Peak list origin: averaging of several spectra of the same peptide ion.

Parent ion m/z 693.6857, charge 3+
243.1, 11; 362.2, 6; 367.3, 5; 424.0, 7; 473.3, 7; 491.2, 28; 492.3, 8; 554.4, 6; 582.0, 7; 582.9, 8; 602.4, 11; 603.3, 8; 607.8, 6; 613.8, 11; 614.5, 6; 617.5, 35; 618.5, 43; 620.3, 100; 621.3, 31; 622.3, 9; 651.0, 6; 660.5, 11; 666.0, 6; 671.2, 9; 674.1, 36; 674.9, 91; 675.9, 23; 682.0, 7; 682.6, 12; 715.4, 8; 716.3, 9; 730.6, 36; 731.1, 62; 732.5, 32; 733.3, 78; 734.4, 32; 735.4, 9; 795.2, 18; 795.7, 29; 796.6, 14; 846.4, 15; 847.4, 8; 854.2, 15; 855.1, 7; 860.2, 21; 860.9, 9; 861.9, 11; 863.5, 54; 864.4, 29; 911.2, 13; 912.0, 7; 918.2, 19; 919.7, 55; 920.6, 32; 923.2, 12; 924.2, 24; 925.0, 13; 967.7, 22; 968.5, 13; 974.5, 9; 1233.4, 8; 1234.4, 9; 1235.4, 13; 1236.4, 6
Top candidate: RGADGYLLKDM[+15.9949]EPEDLLK (0.90)
Modified residues: oxidation on M11; Backbone bonds with an ion: 6 of 17; From protein: Nitrate/nitrite response regulator protein NarL (narL, P0AF28); Protein positions: 101-118; Order taken from the database: R1-Y6, D10-M11, E12-D15, L16-K18
Labelled peaks: 243.1 (y2-NH3) | 367.3 (b7^2) | 424.0 (b8^2) | 602.4 (b6-H2O) | 617.5 (y10^2 or y5) | 618.5 (b11^2) | 620.3 (b6) | 621.3 (b6 13C) | 674.1 (y11^2) | 715.4 (b7-H2O) | 716.3 (b7-NH3) | 730.6 (y12^2) | 733.3 (b7) | 734.4 (b7 13C) | 846.4 (b8) | 847.4 (b8 13C) | 854.2 (b15^2) | 974.5 (b9) | 1233.4 (y10)

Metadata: Sample: Escherichia coli. Frag. method: CID. Fragment masses are of low resolution, good to about 0.5 m/z.